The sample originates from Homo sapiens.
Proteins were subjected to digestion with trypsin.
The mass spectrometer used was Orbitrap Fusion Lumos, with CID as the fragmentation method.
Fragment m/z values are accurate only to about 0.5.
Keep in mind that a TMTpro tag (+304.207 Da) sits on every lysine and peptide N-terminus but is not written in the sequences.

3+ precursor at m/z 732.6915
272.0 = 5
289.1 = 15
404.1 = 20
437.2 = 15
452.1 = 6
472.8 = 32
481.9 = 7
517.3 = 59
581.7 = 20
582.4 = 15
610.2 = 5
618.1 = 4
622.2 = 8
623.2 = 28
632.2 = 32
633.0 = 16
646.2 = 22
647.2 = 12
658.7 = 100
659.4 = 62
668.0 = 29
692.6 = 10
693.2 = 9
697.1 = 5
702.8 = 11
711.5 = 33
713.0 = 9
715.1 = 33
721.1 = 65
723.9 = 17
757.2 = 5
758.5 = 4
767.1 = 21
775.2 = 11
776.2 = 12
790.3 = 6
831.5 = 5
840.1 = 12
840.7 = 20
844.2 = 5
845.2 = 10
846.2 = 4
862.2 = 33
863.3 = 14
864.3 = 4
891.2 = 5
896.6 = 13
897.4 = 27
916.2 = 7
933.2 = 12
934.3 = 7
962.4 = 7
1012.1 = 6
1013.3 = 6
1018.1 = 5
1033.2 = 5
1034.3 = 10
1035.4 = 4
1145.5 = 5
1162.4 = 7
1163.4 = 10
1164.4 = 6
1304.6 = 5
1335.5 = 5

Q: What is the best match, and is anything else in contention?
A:
- TESPATAAETASEELDNR - high, 99%

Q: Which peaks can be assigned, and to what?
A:
b_11-H2O++ 658.7
b_12++ 711.5
y_7+ 862.2
b_10++ 632.2
b_11++ 668.0
b_10-H2O++ 623.2
b_15++ 897.4
y_5+ 646.2
b_13-H2O++ 767.1
b_14++ 840.7
y_3+ 404.1
b_9++ 581.7
y_2+ 289.1
y_10++ 582.4
y_7+ isotope 863.3
y_5+ isotope 647.2
b_13++ 776.2
y_8+ 933.2
y_6+ 775.2
y_9+ 1034.3
y_7-NH3+ 845.2
y_10+ 1163.4
b_3+ 622.2
b_7+ 962.4
y_8+ isotope 934.3
b_9+ 1162.4
y_8-NH3+ 916.2
b_5+ 790.3
y_10+ isotope 1164.4
y_2-NH3+ 272.0
y_6-H2O+ 757.2
y_7-NH3+ isotope 846.2
y_9+ isotope 1035.4

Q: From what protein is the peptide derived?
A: Structural maintenance of chromosomes protein 4 (SMC4, Q9NTJ3), residues 39 to 56.

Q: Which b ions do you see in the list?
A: b3, b5, b7, b9, b10, b11, b12, b13, b14 and b15.